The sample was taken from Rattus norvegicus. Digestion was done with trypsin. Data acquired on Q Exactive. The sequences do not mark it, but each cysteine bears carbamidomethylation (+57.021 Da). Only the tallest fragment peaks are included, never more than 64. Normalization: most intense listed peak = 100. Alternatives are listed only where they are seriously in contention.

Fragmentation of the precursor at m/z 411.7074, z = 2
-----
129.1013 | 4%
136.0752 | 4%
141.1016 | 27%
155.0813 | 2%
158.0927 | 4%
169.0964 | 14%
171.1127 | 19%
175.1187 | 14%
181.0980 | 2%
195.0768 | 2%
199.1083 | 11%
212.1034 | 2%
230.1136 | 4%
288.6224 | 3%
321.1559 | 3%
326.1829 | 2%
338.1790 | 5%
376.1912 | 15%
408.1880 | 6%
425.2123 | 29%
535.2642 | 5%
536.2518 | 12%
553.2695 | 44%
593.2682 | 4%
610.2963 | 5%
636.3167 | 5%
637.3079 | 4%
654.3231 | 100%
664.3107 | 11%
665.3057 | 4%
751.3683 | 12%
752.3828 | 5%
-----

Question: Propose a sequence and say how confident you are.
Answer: APTQSYR [firm, 99%]

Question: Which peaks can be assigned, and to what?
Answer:
ion	m/z
imm(Y)	136.08
a2	141.10
y1-NH3	158.09
b2	169.10
internal PT-CO	171.11
y1	175.12
internal PT-H2O	181.10
internal PT	199.11
internal TQ-H2O	212.10
internal TQ	230.11
y2-NH3	321.16
y2	338.18
y6(2+)	376.19
y3-NH3	408.19
y3	425.21
y4-H2O	535.26
y4-NH3	536.25
y4	553.27
y5-H2O	636.32
y5	654.32
y6	751.37

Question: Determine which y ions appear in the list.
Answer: y1, y2, y3, y4, y5 and y6.